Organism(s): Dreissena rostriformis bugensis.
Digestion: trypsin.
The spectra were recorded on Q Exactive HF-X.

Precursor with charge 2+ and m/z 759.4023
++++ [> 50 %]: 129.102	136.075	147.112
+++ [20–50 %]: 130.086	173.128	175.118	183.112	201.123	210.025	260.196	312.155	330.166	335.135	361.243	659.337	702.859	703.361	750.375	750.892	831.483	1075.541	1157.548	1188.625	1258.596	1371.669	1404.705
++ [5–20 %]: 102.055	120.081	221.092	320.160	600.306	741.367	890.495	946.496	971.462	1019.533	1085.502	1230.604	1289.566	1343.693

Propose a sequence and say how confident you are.
ISELEDRWQTLK
Confidence: 99%
Could also be: none close

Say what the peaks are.
m/z 102.055: imm E
m/z 129.102: y1-H2O
m/z 130.086: y1-NH3
m/z 147.112: y1
m/z 173.128: a2
m/z 183.112: b2-H2O
m/z 201.123: b2
m/z 260.196: y2
m/z 312.155: b3-H2O
m/z 330.166: b3
m/z 361.243: y3
m/z 659.337: y10++
m/z 702.859: y11++
m/z 703.361: y11++ isotope
m/z 750.892: prec-NH3++
m/z 831.483: y6
m/z 946.496: y7
m/z 1075.541: y8
m/z 1157.548: b9
m/z 1188.625: y9
m/z 1230.604: a10
m/z 1258.596: b10
m/z 1343.693: a11
m/z 1371.669: b11
m/z 1404.705: y11

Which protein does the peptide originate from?
SH3 domain-containing protein (DPMN_194384, A0A9D3XYY4, Dreissena polymorpha), residues 476 to 487; it is shared, with other genes numbering 1.

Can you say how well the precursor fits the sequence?
The calculated m/z is 759.4016, so the error is +1.0 ppm.